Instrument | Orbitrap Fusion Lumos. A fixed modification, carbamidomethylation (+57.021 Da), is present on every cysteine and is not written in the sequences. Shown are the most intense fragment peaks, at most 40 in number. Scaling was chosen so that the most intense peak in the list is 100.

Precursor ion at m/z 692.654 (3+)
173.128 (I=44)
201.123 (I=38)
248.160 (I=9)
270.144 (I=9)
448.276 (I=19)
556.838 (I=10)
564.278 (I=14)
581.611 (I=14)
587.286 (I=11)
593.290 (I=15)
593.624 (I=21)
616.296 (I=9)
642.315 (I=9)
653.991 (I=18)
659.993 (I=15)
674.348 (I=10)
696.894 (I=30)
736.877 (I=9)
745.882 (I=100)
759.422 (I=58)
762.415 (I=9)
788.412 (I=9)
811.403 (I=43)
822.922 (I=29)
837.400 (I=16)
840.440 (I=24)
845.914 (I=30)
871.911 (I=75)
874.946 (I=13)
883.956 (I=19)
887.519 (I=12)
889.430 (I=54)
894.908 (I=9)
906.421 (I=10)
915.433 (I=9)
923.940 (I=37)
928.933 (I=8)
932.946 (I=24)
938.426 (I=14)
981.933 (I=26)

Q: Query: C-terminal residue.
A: The residue is lysine (K).

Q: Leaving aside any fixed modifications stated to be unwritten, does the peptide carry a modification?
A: Yes, the peptide has phosphorylation on S4 and phosphorylation on S8.

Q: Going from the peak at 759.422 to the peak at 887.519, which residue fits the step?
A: That is a gap of 128.097, so it matches lysine (K) (residue mass 128.095).

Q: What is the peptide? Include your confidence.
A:
* LSSS(+79.97)MPNS(+79.97)PKKPVDSLTK (confidence 90%)
* LSS(+79.97)SMPNS(+79.97)PKKPVDSLTK (confidence 5%)
Localization is not certain.

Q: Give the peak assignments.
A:
248.160,y(2)+
448.276,y(4)+
759.422,y(7)+
887.519,y(8)+
556.838,y(10)++
745.882,y(13)++
811.403,y(14)++
894.908,y(15)++
938.426,y(16)++
981.933,y(17)++
201.123,b(2)+
696.894,y(13)-H3PO4++
736.877,y(13)-H2O++
762.415,y(14)-H3PO4++
845.914,y(15)-H3PO4++
889.430,y(16)-H3PO4++
932.946,y(17)-H3PO4++
270.144,b(3)-H2O+
173.128,a(2)+
659.993,parent-H3PO4+++

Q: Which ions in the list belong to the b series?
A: b2.